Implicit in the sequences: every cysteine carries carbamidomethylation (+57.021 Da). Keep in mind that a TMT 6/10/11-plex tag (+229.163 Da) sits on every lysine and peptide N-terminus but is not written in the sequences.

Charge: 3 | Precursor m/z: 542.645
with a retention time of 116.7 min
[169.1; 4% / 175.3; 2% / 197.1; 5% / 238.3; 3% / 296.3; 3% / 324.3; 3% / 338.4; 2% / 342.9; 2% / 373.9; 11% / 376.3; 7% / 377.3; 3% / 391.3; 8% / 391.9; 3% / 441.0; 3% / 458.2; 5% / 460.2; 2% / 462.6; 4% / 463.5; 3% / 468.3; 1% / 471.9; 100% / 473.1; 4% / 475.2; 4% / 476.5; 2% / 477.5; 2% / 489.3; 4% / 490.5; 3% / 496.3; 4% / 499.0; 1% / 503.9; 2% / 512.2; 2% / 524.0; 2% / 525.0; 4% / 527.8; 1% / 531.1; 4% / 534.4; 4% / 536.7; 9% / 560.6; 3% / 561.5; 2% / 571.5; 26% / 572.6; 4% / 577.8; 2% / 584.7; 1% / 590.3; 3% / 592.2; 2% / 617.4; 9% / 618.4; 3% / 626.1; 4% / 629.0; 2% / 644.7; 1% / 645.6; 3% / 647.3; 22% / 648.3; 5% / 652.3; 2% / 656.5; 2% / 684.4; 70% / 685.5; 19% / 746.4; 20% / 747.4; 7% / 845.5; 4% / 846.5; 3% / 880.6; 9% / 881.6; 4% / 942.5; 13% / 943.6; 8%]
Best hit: LDLIPVVGDHYR
Est. probability: 99%
Molecular formula: C72[13C]4H121N18[15N]O20; Share of listed intensity explained: 74%; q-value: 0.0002; Protein: Narbonolide/10-deoxymethynolide synthase PikA1 (PAPYR_8948, A0ABQ8U9J5); Protein's organism: Paratrimastix pyriformis; Measured neutral mass: 1624.913 Da; Residues the ladder does not order: L1-L3, H10-R12
Labelled peaks:
324.3 → y5^2
373.9 → y6^2
391.3 → b5^2
471.9 → y8^2
475.2 → y3
536.7 → precursor-18^3
571.5 → b3
572.6 → b3+i
590.3 → y4
647.3 → y5
648.3 → y5+i
684.4 → b4
685.5 → b4+i
746.4 → y6
747.4 → y6+i
845.5 → y7
846.5 → y7+i
880.6 → b6
881.6 → b6+i
942.5 → y8
943.6 → y8+i

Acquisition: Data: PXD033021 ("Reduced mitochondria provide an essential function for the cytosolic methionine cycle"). Species sampled: Paratrimastix pyriformis. The sample: material: cells; tmt channels: differential centrifugation subcellular fractions (LOPIT). Protease used: trypsin. Measured on Orbitrap Fusion (CID). The fragment scans are low resolution (about ±0.5 m/z).